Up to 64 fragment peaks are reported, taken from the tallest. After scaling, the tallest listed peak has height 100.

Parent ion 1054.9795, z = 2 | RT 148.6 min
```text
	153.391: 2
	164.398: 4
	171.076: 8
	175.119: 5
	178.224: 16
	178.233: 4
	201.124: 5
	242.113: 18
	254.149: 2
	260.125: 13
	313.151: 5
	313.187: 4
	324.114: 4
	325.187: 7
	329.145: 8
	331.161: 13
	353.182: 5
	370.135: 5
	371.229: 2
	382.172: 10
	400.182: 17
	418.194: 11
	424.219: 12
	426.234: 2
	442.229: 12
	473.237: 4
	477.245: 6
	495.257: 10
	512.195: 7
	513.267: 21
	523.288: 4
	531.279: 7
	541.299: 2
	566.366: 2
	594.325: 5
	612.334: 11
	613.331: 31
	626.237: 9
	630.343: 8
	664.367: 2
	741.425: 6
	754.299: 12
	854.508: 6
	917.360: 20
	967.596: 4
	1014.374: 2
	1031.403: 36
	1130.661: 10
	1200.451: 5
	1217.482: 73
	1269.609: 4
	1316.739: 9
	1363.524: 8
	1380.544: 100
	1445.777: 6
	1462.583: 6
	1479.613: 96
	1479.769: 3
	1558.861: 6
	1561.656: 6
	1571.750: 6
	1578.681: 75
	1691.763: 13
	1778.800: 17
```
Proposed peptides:
#1 STAASIVVYWNYQNSTC(mmts)R (firm)
Modifications: methylthio (MMTS) blocking on C17 | Formula: C91H137N25O29S2 | Theoretical neutral mass: 2107.9455 Da | Intensity explained: 74% | Bond coverage: 14 of 17 | Organism: Achromobacter lyticus | Specificity: one end was not made by the enzyme
Marked peaks: 175.119 is y1, 324.114 is y2, 512.195 is y4, 626.237 is y5, 754.299 is y6, 917.360 is y7, 1031.403 is y8, 1217.482 is y9, 1380.544 is y10, 1479.613 is y11, 1578.681 is y12, 1691.763 is y13, 1778.800 is y14, 260.125 is b3, 331.161 is b4, 418.194 is b5, 531.279 is b6, 630.343 is b7, 1014.374 is y8-NH3, 1200.451 is y9-NH3, 1363.524 is y10-NH3, 1462.583 is y11-NH3, 1561.656 is y12-NH3, 171.076 is b2-H2O, 242.113 is b3-H2O, 313.151 is b4-H2O, 400.182 is b5-H2O, 513.267 is b6-H2O, 612.334 is b7-H2O, 201.124 is int(SI), 371.229 is int(ASIV)

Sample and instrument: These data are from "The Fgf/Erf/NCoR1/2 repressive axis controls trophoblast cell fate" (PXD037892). The biological source of the sample is Mus musculus. Experimental condition: strain: TSGFP trophoblast stem cell line; material: trophoblast stem cells; genotype: Tbl1x-3xFlag overexpression; treatment: PD0325901; dose: 3 µM; extract: anti-FLAG co-immunoprecipitation of nuclear extract, on-bead digest; method: Orbitrap Fusion Lumos. Digestion protease: trypsin. How were the ions fragmented? By HCD.